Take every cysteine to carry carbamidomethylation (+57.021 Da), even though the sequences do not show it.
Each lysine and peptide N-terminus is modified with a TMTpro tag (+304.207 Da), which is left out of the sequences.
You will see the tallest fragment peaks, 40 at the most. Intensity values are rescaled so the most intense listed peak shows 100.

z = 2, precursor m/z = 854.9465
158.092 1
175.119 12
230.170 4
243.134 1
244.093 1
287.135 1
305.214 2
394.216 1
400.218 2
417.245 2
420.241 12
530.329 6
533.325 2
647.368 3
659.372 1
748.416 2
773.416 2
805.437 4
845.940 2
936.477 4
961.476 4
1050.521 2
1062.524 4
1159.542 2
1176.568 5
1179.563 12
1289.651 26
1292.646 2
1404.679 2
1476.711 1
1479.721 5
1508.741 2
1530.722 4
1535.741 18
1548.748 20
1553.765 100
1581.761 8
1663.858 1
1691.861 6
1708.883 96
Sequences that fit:
#1 DLNTGMNEILER: 99%
Modified residues: only the fixed ones; Formula: C65[13C]7H122N18[15N]2O25S; Theoretical neutral mass: 1707.8786 Da; Precursor mass error: -0.1 ppm; Share of listed intensity explained: 55%; Species: Python bivittatus; Measured neutral mass: 1707.878 Da; Order not shown by the fragments: L10-E11
Peak labels: 158.092 -> y1-NH3+, 175.119 -> y1+, 287.135 -> y2-NH3+, 305.214 -> cleaved tag, 400.218 -> y3-NH3+, 417.245 -> y3+, 420.241 -> b1+, 530.329 -> y4+, 533.325 -> b2+, 647.368 -> b3+, 659.372 -> y5+, 748.416 -> b4+, 773.416 -> y6+, 805.437 -> b5+, 845.940 -> precursor-H2O++, 936.477 -> b6+, 961.476 -> y8+, 1050.521 -> b7+, 1062.524 -> y9+, 1159.542 -> y10-NH3+, 1176.568 -> y10+, 1179.563 -> b8+, 1289.651 -> y11+, 1292.646 -> b9+, 1708.883 -> precursor+

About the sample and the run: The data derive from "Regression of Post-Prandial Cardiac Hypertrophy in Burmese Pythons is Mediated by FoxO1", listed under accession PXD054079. The sample comes from Python bivittatus. Sample conditions: material: heart ventricle tissue; mixed: pooled feeding timepoints (TMT multiplex). Protease: trypsin. The instrument in this experiment was Q Exactive HF-X. Multiply charged fragments may be listed at their singly charged m/z, since the data were charge-deconvoluted.